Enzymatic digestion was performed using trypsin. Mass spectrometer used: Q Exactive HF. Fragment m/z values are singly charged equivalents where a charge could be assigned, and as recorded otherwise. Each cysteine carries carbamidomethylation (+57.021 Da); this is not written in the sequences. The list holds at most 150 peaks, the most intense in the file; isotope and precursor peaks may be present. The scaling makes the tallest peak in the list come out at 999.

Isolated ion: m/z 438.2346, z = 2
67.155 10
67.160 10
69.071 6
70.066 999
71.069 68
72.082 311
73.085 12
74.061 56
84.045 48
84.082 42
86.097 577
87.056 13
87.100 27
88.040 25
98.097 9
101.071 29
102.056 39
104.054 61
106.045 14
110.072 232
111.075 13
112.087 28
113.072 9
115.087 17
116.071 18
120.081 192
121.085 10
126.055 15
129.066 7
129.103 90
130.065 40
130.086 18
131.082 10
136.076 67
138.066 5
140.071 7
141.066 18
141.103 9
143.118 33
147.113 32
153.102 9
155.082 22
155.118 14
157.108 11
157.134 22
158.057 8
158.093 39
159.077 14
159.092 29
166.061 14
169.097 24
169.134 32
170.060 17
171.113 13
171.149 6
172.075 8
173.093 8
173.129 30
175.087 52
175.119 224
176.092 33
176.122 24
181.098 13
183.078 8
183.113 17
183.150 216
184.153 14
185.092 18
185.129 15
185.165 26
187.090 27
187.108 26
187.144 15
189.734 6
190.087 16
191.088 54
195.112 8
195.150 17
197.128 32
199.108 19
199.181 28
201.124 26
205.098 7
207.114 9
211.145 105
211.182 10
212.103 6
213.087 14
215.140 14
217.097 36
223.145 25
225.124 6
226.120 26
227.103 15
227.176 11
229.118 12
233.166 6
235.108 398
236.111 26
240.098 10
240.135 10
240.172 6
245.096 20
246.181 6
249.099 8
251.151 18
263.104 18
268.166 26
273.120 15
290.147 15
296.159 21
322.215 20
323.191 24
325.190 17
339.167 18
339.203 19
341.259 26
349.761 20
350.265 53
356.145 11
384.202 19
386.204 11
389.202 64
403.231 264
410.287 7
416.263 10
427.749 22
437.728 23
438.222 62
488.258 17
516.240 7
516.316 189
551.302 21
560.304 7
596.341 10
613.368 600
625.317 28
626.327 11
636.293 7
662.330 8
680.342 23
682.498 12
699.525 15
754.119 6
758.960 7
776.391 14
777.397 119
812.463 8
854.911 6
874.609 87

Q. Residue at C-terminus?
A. R (arginine).

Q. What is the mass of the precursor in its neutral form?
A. It comes to 874.455 Da, via (m/z − 1.00728) × 2.

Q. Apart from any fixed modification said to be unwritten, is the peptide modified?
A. No.

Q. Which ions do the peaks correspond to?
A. immonium P 70.066, immonium P 13C 71.069, immonium L/I 86.097, immonium L/I 13C 87.100, a1 88.040, immonium R-NH3 112.087, immonium F 120.081, immonium F 13C 121.085, y1-H2O 157.108, y1-NH3 158.093, y1 175.119, y1 13C 176.122, internal PI-CO 183.150, internal PI-CO 13C 184.153, internal IL-CO 199.181, internal LD-CO 201.124, internal PI 211.145, internal IL 227.176, internal LD 229.118, a2 235.108, a2 13C 236.111, b2-H2O 245.096, b2 263.104, y2-NH3 273.120, y2 290.147, y3-NH3 386.204, y3 403.231, y4 516.316, y5-NH3 596.341, y5 613.368

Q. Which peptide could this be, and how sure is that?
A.
1. DFPILDR - high

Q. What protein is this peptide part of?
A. cysteine desulfurase (csd, A0ABY3Z8R4), residues 16 to 22.

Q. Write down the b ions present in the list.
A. b2.